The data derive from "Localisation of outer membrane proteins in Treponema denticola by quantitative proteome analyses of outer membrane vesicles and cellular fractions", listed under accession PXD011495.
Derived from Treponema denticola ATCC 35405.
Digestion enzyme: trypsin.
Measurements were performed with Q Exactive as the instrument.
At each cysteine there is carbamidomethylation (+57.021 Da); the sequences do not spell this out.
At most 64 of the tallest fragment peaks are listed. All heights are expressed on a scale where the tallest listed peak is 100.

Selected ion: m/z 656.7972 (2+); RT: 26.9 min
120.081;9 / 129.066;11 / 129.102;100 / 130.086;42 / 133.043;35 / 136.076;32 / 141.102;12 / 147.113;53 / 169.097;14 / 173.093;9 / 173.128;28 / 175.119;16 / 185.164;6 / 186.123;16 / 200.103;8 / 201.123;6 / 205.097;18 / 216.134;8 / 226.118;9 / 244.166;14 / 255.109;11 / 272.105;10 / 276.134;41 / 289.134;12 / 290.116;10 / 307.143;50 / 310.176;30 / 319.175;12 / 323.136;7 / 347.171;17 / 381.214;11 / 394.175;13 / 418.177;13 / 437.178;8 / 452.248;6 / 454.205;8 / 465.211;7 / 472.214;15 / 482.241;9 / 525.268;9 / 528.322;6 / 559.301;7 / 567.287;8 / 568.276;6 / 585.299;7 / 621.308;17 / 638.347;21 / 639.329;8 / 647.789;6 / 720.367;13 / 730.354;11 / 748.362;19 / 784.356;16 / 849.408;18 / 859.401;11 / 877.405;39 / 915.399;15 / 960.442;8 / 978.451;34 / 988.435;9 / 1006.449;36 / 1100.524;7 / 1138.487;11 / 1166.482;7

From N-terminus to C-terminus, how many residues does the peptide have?
10 residues long.

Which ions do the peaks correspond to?
147.113 → y1+ +K
307.143 → y2+ +C
472.214 → b4+
585.299 → b5+ +L
748.362 → b6+ +Y
877.405 → b7+ +E
1006.449 → b8+ +E
1166.482 → b9+ +C
129.102 → y1-H2O+
130.086 → y1-NH3+
289.134 → y2-H2O+
290.116 → y2-NH3+
418.177 → y3-H2O+
454.205 → b4-H2O+
567.287 → b5-H2O+
568.276 → b5-NH3+
730.354 → b6-H2O+
859.401 → b7-H2O+
988.435 → b8-H2O+
173.093 → a2+
720.367 → a6+
849.408 → a7+
978.451 → a8+
1138.487 → a9+
647.789 → precursor-H2O++
133.043 → immonium C(cam)
136.076 → immonium Y

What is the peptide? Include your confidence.
* EADRLYEECK (confidence 99%)

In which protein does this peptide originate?
Proline--tRNA ligase (proS, Q73KJ8), residues 511 to 520.